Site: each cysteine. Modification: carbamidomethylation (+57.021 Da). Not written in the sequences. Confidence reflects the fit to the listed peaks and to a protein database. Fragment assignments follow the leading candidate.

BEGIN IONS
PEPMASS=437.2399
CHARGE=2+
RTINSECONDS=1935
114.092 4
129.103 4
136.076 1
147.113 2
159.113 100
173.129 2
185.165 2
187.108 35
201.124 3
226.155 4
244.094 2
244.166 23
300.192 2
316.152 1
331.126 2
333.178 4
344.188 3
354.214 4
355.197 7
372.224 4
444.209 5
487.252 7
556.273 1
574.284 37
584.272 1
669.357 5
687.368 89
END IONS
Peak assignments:
y1 +K	147.113
y2 +P	244.166
y3 +Q	372.224
y4 +D	487.252
y5 +S	574.284
y6 +L	687.368
y6(2+)	344.188
b2 +SV	187.108
b3 +L	300.192
y1-18	129.103
y2-18	226.155
y3-18	354.214
y3-17	355.197
y5-18	556.273
y6-18	669.357
a2	159.113
internal LS-28	173.129
internal LS	201.124
internal DQ	244.094
internal LSD	316.152
internal SDQ	331.126
internal LSDQ	444.209
Possible sequences:
1. SVLSDQPK, probability 0.99
Modified residues: none
Molecular formula: C37H64N10O14
Bond coverage: 6 of 7
From protein: Tyrosine-protein phosphatase non-receptor type 6 (PTPN6, P29350)
Location: 148-155
Organism: Homo sapiens
Order not shown by the fragments: S1-V2

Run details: Sample organism: Homo sapiens. MS/MS fragmentation: HCD.